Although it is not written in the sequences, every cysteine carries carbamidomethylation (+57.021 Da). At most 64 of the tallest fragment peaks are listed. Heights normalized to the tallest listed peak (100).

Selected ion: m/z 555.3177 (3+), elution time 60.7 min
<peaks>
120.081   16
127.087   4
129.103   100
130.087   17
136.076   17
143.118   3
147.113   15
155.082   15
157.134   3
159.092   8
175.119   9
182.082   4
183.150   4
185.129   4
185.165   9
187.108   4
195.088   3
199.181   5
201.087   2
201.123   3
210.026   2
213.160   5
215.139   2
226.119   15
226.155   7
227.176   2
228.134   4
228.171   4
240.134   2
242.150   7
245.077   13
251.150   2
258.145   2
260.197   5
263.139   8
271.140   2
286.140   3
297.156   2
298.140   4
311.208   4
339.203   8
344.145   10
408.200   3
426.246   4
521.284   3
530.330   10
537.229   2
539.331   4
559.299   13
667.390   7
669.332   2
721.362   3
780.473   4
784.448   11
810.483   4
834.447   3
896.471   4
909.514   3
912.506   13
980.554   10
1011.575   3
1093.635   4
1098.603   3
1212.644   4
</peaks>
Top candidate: VKEDVIAELHGNVLK (confident, 99%)
Molecular formula: C74H126N20O23 | Calculated monoisotopic mass: 1662.9305 Da | Share of listed intensity explained: 45% | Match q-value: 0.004 | Measured neutral mass: 1662.931 Da
Peak labels: {"y1": 147.113, "y2": 260.197, "y5": 530.330, "y6": 667.390, "y7": 780.473, "y8": 909.514, "y9": 980.554, "y10": 1093.635, "b2": 228.171, "y1-H2O": 129.103, "y1-NH3": 130.087, "b3-H2O": 339.203, "b10-NH3^2": 559.299, "internal GNV": 271.140, "internal EDV": 344.145, "internal HGNV": 408.200}

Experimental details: Enzyme: trypsin. Instrument | Q Exactive.